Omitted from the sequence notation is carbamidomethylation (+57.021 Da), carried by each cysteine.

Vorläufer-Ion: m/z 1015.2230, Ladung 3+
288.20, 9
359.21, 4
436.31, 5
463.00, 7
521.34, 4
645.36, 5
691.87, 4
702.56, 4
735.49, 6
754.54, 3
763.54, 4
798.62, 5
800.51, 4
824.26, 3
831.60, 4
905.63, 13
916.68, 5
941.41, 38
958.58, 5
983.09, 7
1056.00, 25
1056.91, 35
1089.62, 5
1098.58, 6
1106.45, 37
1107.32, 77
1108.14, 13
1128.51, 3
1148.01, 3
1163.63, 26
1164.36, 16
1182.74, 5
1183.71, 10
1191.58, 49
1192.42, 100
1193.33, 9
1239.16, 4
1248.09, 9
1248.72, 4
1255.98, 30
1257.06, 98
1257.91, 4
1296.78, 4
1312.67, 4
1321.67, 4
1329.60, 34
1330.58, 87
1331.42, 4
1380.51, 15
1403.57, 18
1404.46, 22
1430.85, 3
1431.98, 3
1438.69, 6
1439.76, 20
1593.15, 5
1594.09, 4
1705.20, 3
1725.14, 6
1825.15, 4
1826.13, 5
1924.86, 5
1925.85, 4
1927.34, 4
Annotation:
288.20,y2
800.51,y8
1056.00,y20 2+
1106.45,y21 2+
1191.58,y23 2+
1255.98,y24 2+
1329.60,y25 2+
1164.36,b11
645.36,b6-H2O
359.21,a4
Candidate: APAFFEGLTTEAALTLLVLERPSGGVDIR
ID confidence: likely

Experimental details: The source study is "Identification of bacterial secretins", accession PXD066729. Sample conditions: organism: Oscillatoria lutea; material: cell envelope. enzyme=trypsin. Run on LTQ Orbitrap Elite, fragmented with CID. Expect fragment mass errors of up to 0.5 m/z.